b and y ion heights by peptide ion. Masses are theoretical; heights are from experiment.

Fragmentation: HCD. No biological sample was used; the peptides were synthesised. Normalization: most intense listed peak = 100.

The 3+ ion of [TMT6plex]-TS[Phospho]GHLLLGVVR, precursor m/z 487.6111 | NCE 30
175.12 : 13 (y1)
274.19 : 2 (y2)
346.65 : 90 (b4^2+)
373.26 : 5 (y3)
385.27 : 2 (y7^2+)
403.19 : 57 (b5^2+)
430.28 : 79 (y4)
453.80 : 4 (y8^2+)
459.74 : 30 (b6^2+)
482.31 : 6 (y9^2+)
498.22 : 2 (b2)
516.28 : 6 (b7^2+)
543.36 : 100 (y5)
544.79 : 7 (b8^2+)
594.32 : 28 (b9^2+)
656.45 : 75 (y6)
692.30 : 14 (b4)
769.53 : 23 (y7)
805.38 : 2 (b5)

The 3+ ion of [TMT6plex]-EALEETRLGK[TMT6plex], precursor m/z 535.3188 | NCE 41
351.74 : 7 (y4^2+)
359.21 : 44 (b1)
376.28 : 39 (y1)
402.27 : 100 (y5^2+)
430.25 : 53 (b2)
433.30 : 83 (y2)
466.79 : 16 (y6^2+)
529.79 : 9 (b7^2+)
531.31 : 10 (y7^2+)
543.33 : 60 (b3)
546.38 : 65 (y3)
587.85 : 11 (y8^2+)
623.37 : 24 (y9^2+)
672.38 : 75 (b4)
801.42 : 37 (b5)
902.47 : 7 (b6)

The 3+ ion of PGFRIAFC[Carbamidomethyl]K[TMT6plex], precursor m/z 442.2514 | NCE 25
155.08 : 4 (b2)
229.63 : 1 (b4^2+)
268.66 : 5 (y2^2+)
321.69 : 12 (b6^2+)
342.19 : 3 (y3^2+)
376.28 : 21 (y1)
395.22 : 5 (b7^2+)
458.25 : 1 (b4)
475.24 : 2 (b8^2+)
512.30 : 3 (y6^2+)
536.31 : 22 (y2)
585.84 : 21 (y7^2+)
614.35 : 100 (y8^2+)
642.37 : 9 (b6)
683.37 : 7 (y3)
754.41 : 2 (y4)
789.44 : 5 (b7)
867.50 : 1 (y5)

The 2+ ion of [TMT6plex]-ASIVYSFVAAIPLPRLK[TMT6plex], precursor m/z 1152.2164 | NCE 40
301.21 : 49 (b1)
376.28 : 26 (y1)
388.24 : 99 (b2)
489.36 : 9 (y2)
501.32 : 100 (b3)
600.39 : 87 (b4)
742.51 : 18 (y4)
763.46 : 45 (b5)
850.49 : 24 (b6)
952.65 : 50 (y6)
997.56 : 19 (b7)
1065.73 : 15 (y7)
1096.62 : 28 (b8)
1136.77 : 17 (y8)
1167.66 : 21 (b9)
1207.81 : 27 (y9)
1238.70 : 19 (b10)
1306.88 : 17 (y10)
1453.95 : 18 (y11)
1540.98 : 33 (y12)
1704.04 : 25 (y13)